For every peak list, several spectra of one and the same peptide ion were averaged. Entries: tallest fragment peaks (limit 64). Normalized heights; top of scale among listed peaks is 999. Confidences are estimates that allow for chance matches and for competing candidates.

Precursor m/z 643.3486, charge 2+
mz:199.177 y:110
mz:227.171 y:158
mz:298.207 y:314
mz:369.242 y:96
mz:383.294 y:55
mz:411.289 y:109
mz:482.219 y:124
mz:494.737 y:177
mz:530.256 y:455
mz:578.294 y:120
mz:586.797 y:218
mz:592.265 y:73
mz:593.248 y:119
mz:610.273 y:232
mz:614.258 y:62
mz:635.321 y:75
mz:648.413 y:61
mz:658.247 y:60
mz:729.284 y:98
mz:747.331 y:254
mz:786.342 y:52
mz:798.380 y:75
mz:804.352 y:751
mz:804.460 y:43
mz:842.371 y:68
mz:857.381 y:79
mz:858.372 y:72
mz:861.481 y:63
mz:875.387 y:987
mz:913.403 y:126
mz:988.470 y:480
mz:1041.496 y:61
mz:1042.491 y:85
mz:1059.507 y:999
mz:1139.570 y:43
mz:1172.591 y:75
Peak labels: 482.219 = y4, 610.273 = y5 +Q, 747.331 = y6 +H, 804.352 = y7 +G, 875.387 = y8 +A, 988.470 = y9 +L, 494.737 = y9++, 1059.507 = y10 +A, 530.256 = y10++, 1172.591 = y11 +I, 586.797 = y11++, 227.171 = b2 +LI, 298.207 = b3 +A, 411.289 = b4 +L, 804.460 = b8, 861.481 = b9 +G, 1139.570 = b11 +YD, 592.265 = y5-H2O, 593.248 = y5-NH3, 786.342 = y7-H2O, 857.381 = y8-H2O, 1041.496 = y10-H2O, 199.177 = a2, 383.294 = a4, 369.242 = int(IALA), 858.372 = y8-H2O isotope
Proposed peptide: LIALAGHQGYDK [99%]
Elemental formula: C58H92N16O17
Calculated monoisotopic mass: 1284.6826 Da
Intensity explained: 88%
Cleavages seen: 10 of 11
Residues the ladder does not order: Y10-D11

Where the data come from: The sample was taken from Zea mays. The experiment used CID for fragmentation.